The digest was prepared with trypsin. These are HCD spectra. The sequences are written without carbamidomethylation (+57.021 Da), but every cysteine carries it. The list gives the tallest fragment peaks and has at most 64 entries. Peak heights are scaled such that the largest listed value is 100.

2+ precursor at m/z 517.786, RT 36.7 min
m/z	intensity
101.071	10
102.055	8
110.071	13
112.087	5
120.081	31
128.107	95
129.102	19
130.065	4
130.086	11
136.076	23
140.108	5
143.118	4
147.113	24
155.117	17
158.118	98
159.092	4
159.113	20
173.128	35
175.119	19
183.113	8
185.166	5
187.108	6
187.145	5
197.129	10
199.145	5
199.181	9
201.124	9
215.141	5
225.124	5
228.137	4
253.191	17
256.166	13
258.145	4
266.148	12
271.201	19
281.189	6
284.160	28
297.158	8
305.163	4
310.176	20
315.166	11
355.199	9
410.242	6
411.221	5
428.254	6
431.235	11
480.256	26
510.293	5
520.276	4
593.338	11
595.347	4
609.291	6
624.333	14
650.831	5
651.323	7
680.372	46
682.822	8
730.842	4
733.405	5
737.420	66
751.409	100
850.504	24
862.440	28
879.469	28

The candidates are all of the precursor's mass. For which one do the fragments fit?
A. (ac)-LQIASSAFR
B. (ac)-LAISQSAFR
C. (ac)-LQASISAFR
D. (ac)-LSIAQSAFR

Select C ((ac)-LQASISAFR). The number of matched b and y ions is 5 for A, 3 for B, 8 for C and 3 for D.

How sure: 0.99
Assignments:
- 101.07: imm. Q
- 112.09: imm. R-NH3
- 120.08: imm. F
- 128.11: a1
- 173.13: int. SI-CO
- 175.12: y1
- 183.11: int. SI-H2O
- 201.12: int. SI
- 256.17: a2
- 266.15: b2-H2O
- 284.16: b2
- 305.16: y2-NH3
- 355.20: b3
- 431.24: y8-H2O²⁺
- 480.26: y4
- 593.34: y5
- 624.33: b6-H2O
- 680.37: y6
- 733.41: y7-H2O
- 751.41: y7
- 862.44: y8-NH3
- 879.47: y8